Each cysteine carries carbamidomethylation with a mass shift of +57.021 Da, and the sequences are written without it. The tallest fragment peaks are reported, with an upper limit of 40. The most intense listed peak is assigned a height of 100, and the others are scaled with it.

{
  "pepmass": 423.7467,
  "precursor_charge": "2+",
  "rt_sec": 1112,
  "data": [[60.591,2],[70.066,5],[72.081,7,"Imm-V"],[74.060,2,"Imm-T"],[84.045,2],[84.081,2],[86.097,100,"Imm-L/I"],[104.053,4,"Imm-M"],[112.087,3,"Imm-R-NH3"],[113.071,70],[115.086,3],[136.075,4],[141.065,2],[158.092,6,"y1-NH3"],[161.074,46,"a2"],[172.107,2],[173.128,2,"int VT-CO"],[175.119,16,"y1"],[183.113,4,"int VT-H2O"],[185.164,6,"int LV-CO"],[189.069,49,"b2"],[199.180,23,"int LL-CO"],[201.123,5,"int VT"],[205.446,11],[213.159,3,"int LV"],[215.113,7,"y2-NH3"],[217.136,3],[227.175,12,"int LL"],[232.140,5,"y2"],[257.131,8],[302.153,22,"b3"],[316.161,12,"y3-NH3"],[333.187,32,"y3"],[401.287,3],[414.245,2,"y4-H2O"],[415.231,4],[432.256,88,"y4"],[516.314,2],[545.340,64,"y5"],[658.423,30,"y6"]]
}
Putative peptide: GMLLVTGR
Posterior probability: 99%
Not ruled out: none
Modifications: none | Molecular formula: C36H67N11O10S | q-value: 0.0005 | Protein match: Glycogen debranching enzyme (Agl, F8VPN4) | Neutral mass: 845.479 Da | Residues whose order the peaks leave open: G1-M2

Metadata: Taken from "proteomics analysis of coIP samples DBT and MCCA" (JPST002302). The sample was sourced from Mus musculus. Sample details: genotype: wild type; treatment: IgG control pull-down. Digest: trypsin. Spectra were recorded on Q Exactive using HCD fragmentation.